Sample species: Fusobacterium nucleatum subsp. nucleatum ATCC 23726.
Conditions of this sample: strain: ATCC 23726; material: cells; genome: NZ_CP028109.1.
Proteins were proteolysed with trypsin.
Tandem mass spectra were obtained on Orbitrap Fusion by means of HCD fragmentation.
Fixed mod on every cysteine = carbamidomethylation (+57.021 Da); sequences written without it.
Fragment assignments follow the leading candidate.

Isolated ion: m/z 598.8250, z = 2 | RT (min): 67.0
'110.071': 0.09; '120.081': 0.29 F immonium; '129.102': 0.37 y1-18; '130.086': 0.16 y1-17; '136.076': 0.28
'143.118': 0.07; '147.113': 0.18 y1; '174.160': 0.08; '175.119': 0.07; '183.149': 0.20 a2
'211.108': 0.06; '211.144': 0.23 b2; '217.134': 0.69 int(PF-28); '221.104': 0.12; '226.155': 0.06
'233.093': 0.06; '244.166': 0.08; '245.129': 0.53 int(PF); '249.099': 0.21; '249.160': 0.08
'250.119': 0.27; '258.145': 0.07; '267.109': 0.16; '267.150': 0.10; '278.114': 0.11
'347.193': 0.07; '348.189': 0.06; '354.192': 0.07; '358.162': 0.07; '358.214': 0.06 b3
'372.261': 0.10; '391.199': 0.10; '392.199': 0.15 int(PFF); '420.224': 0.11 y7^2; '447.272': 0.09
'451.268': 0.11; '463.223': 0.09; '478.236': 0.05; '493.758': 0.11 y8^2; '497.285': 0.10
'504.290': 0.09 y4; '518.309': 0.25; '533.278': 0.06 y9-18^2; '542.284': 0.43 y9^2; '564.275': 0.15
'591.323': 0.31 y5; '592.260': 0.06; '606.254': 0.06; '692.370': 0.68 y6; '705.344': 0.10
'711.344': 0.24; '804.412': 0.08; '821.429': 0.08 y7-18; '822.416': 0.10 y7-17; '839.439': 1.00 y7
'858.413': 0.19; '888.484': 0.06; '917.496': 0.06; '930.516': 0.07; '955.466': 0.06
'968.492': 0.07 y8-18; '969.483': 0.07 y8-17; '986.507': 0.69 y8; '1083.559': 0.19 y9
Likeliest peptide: IPFFTSSNRK [near certain]
Modifications: none
Elemental formula: C55H85N15O15
Monoisotopic mass: 1195.6350 Da
Protein match: Uncharacterized protein (HMPREF0397_0383, D5RAZ8)
Location: 88-97
Protein's organism: Fusobacterium nucleatum
Order not fixed by the main ion series: S7-R9